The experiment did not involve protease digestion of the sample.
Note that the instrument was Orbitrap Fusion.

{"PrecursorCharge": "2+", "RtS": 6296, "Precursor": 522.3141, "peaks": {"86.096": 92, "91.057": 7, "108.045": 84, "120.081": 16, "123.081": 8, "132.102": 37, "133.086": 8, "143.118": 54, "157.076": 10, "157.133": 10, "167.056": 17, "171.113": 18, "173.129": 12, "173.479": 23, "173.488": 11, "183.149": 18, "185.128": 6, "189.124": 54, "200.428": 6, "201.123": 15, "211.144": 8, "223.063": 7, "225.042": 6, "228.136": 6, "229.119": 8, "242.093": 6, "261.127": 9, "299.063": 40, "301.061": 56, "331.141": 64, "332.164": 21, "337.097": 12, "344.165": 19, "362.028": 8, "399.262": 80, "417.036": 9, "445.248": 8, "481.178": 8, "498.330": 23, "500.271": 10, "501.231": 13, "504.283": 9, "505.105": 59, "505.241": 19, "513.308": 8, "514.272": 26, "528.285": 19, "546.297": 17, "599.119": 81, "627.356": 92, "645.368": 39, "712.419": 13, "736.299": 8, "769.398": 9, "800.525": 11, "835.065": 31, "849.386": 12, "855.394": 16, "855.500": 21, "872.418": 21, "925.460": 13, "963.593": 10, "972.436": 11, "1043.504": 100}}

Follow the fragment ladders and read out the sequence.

The precursor has m/z 522.3141 and charge 2+, which gives a neutral mass of 1042.614 Da.

y ladder, read from the C-terminal end, beginning with water plus a proton (19.018):
y1 132.102: +113.084 = L/I
y2 189.124: +57.022 = G
y4 399.262: +210.138 = tentatively L/I + P, order unknown
y5 498.330: +99.068 = V
Gap between the last y ion and the whole peptide (MH+): 545.29 = an unread stretch

We read the b series from the N-terminus, starting from a proton (1.007):
b2 185.128: +184.121 = tentatively A + L/I, order unknown
b3 332.164: +147.036 = M(+15.99)
b4 445.248: +113.084 = L/I
b5 546.297: +101.049 = T
b6 645.368: +99.071 = V
b8 855.500: +210.132 = tentatively L/I + P, order unknown
Taking water and the last b ion from MH+ leaves 170.11 = tentatively A + V, or G + L/I, order unknown

From these steps alone: [184.121 Da]M[Oxidation]LTV[210.132 Da]GL. L stands for leucine or isoleucine, which have the same mass.

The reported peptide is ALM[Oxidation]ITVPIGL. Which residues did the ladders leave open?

The gap of 184.121 is AL, calculated 184.121.
The gap of 210.132 is PI, calculated 210.137.
Its calculated mass is 1042.610 Da, and the precursor gives 1042.614.

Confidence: confident
Ions assigned: immonium L/I = 86.10; y(1) = 132.10; a(2) = 157.13; y(2)-H2O = 171.11; b(2) = 185.13; y(2) = 189.12; b(3) = 332.16; y(4) = 399.26; b(4) = 445.25; y(5) = 498.33; prec-H2O^2 = 513.31; b(5)-H2O = 528.29; b(5) = 546.30; b(6)-H2O = 627.36; b(6) = 645.37; b(8) = 855.50